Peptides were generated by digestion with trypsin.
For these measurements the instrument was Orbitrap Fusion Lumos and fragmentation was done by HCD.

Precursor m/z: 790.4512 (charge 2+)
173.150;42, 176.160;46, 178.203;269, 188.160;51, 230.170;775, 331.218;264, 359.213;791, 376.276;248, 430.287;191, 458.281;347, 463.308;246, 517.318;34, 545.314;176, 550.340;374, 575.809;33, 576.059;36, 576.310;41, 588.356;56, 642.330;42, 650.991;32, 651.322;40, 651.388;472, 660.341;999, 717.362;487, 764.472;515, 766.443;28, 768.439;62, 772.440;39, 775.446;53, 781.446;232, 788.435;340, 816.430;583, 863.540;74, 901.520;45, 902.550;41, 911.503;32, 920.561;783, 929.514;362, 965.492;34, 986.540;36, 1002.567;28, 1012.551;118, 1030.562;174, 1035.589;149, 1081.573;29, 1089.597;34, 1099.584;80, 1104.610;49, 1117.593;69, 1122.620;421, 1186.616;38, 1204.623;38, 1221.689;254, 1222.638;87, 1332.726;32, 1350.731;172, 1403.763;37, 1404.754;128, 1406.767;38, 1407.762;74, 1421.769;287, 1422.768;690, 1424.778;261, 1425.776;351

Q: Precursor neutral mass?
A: M = (m/z − 1.00728) × 2 = 1578.888 Da.

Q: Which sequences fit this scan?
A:
1. [+229.1629]-EVSDGVLTSSK[+229.1629]	0.99

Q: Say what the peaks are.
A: 660.341 is b4; 359.213 is b1; 920.561 is y7; 230.170 is tag ion; 816.430 is b6; 764.472 is y5; 717.362 is b5; 651.388 is y4; 1122.620 is y9; 550.340 is y3; 929.514 is b7; 458.281 is b2; 788.435 is a6; 331.218 is a1; 1221.689 is y10; 376.276 is y1; 463.308 is y2; 781.446 is prec-H2O²⁺; 430.287 is a2; 545.314 is b3; 1030.562 is b8; 1035.589 is y8; 1012.551 is b8-H2O; 1099.584 is b9-H2O; 863.540 is y6; 1117.593 is b9; 1104.610 is y9-H2O; 901.520 is a7; 642.330 is b4-H2O; 902.550 is y7-H2O; 1186.616 is b10-H2O; 1204.623 is b10; 517.318 is a3; 1089.597 is a9; 911.503 is b7-H2O; 1002.567 is a8

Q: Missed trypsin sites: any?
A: No site was missed.

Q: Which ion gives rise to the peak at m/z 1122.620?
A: It is y9 at m/z 1122.620: the last 9 residues (SDGVLTSSK), charge 1+.